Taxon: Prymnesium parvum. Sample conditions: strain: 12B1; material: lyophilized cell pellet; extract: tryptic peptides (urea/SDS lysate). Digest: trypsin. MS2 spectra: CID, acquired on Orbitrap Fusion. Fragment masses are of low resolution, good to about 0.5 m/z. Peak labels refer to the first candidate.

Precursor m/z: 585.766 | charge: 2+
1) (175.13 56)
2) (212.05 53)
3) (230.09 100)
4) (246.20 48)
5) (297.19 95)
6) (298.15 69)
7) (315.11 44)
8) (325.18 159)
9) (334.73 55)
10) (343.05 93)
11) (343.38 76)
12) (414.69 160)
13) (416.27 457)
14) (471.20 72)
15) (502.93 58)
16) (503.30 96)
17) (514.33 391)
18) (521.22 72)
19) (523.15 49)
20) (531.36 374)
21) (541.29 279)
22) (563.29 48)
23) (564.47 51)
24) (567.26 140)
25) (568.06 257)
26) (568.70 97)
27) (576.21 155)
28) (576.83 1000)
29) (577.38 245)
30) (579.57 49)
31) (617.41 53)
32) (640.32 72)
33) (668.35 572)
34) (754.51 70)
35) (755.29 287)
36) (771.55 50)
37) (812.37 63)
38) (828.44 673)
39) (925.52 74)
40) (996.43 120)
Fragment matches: 576.83 [parent-H2O 2+], 828.44 [y_7], 668.35 [y_6], 416.27 [y_4], 531.36 [y_5], 755.29 [b_6], 414.69 [y_7 2+], 325.18 [b_3-H2O], 996.43 [b_9], 230.09 [b_2], 503.30 [b_4], 343.05 [b_3], 925.52 [b_8], 471.20 [y_8 2+], 640.32 [b_5], 812.37 [b_7], 175.13 [y_1], 334.73 [y_6 2+], 212.05 [b_2-H2O], 246.20 [y_2], 315.11 [a_3]
Peptide call: (fo)-NSLC(cam)HDGLAR
Est. probability: 0.85
Other possibilities: other, 0.15
PTMs: formylation on the N-terminus and carbamidomethylation on C4
Formula: C46H75N17O17S
Theoretical neutral mass: 1169.5248 Da
Explained intensity: 67%
Bonds covered: 8 of 9
From protein: 40S ribosomal protein S12 (AB1Y20_003893, A0AB34J5X5)
Species: Prymnesium parvum
Residues whose order the peaks leave open: N1-S2